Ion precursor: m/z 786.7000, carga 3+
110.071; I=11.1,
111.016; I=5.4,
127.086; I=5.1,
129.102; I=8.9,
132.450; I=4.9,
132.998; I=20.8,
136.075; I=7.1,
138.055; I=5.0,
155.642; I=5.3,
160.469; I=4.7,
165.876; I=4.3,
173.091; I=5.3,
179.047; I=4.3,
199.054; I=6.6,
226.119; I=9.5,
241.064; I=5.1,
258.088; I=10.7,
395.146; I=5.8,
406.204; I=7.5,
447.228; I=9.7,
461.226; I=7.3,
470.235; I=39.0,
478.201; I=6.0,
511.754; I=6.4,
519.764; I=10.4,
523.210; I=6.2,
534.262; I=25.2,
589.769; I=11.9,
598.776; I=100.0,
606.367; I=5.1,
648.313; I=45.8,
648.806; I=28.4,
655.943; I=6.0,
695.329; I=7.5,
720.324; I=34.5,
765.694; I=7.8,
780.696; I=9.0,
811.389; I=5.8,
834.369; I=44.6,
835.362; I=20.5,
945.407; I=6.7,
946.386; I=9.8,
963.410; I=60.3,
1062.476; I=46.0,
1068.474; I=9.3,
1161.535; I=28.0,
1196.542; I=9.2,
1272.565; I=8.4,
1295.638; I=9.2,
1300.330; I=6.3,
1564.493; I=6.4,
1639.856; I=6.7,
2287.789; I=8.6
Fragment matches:
  598.776 b10++
  963.410 y9
  1062.476 y10
  648.313 b11++
  834.369 y8
  720.324 y7
  1161.535 y11
  534.262 y5
  589.769 b10-H2O++
  110.071 imm(H)
  258.088 b2
  946.386 y9-NH3
  447.228 y4
  1068.474 b9
  1196.542 b10
  780.696 precursor-NH3+++
  1272.565 y12-NH3
  945.407 y9-H2O
  478.201 b8++
  395.146 b3
Rank 1: C(+57.02)PHTRDSTIQVVENGESSQGR picked at isotope +1
Confidence: fairly high, 90%
PTMs: carbamidomethylation on C1
Chemical formula: C93H153N33O37S
Calculated monoisotopic mass: 2356.0826 Da
Bond coverage: 11 of 20
Stretches of unproven order: C1-P2, T4-T8, G15-E16, S18-R21

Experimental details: Sample source (organism): Homo sapiens. Recorded for this sample: material: urine; clinical group: healthy; extract: protein fraction (ultrafiltration retentate, digested); fraction: fraction 7-9; method: LC-MS/MS, Q Exactive. Fragmentation was done with HCD.